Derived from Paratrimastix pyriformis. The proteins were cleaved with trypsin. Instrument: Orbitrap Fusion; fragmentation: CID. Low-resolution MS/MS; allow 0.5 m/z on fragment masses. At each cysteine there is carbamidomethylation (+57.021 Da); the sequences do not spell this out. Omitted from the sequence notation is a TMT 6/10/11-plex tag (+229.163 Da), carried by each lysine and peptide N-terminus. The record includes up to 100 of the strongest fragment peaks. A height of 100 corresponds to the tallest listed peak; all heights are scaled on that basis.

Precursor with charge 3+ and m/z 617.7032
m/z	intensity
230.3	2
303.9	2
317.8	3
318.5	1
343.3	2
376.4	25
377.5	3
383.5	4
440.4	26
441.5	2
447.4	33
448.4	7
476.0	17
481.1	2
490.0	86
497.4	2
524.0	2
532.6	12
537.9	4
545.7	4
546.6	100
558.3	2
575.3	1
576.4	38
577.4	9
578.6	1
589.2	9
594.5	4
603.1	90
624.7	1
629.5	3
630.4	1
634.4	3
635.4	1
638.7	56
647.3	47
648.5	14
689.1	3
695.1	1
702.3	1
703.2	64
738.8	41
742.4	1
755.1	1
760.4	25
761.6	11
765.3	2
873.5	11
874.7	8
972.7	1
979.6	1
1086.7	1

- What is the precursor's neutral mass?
  Mass (neutral) 1850.088 Da, computed as (m/z − 1.00728) × 3.

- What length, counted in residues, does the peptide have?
  Residues: 13.

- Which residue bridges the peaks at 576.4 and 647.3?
  The peaks are 70.9 apart, matching alanine (A) with residue mass 71.0.

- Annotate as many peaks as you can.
  376.4 [y1], 447.4 [y2], 576.4 [y3], 647.3 [y4], 760.4 [y5], 873.5 [y6], 343.3 [b1], 497.4 [b3], 634.4 [b4], 317.8 [b4(2+)], 383.5 [b5(2+)], 490.0 [b7(2+)], 546.6 [b8(2+)], 603.1 [b9(2+)], 638.7 [b10(2+)], 703.2 [b11(2+)], 738.8 [b12(2+)], 558.3 [y3-18], 440.4 [b6(2+) or b2], 377.5 [y1 isotope], 448.4 [y2 isotope], 577.4 [y3 isotope], 635.4 [b4 isotope], 648.5 [y4 isotope], 761.6 [y5 isotope], 874.7 [y6 isotope]

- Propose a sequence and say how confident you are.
  - LPGHMNVLLAEAK | 0.99

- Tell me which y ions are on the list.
  y1, y2, y3, y4, y5 and y6.

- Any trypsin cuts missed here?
  The peptide contains none.

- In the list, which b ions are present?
  b1, b3, b4, b5, b7, b8, b9, b10, b11 and b12.

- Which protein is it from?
  NAD(P) transhydrogenase, mitochondrial (PAPYR_8461, B0F474), residues 386 to 398.